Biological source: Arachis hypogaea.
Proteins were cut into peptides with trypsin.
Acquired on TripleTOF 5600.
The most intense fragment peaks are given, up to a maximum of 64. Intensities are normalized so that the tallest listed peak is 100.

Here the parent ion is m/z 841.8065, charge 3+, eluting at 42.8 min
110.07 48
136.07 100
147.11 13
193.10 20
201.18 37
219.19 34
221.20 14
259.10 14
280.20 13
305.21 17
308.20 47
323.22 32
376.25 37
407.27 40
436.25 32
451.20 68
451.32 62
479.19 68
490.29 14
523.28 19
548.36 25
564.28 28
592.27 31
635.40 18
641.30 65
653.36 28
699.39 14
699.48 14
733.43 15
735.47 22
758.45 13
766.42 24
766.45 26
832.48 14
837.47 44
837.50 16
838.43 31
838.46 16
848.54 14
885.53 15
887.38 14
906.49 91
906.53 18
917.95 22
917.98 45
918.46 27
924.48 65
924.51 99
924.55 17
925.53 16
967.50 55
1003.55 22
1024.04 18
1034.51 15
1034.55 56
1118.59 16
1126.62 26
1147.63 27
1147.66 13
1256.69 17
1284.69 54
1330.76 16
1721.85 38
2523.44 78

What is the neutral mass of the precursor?
It is 2522.398 Da, since (m/z − 1.00728) × 3 gives that value.

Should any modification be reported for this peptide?
Yes, it is modified: an iTRAQ 8-plex tag on the N-terminus and an iTRAQ 8-plex tag on K17.

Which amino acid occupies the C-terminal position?
Residue: lysine (K).

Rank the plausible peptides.
(+304.21)-MSPLVSDLHLYDIANVK(+304.21) [secure]

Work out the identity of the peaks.
110.07 Imm-H, 136.07 Imm-Y, 305.21 intact tag, 436.25 b1, 451.32 y1, 523.28 b2, 699.39 b10^2, 733.43 b4, 735.47 y4, 832.48 b5, 837.47 y12-H2O^2, 838.43 b12^2, 848.54 y5, 1034.55 b7, 1147.63 b8, 1256.69 a9, 1284.69 b9

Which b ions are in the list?
b1, b2, b4, b5, b7, b8, b9, b10 and b12.

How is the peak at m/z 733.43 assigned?
The signal at m/z 733.43 is annotated b4: the first 4 residues (MSPL), charge 1+.

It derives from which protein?
malate dehydrogenase (Ahy_A10g051204, A0A445BC02), residues 116 to 132; it is shared, with other genes numbering 2.

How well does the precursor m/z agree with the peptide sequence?
Calculated m/z 841.8082 implies an error of -2.0 ppm.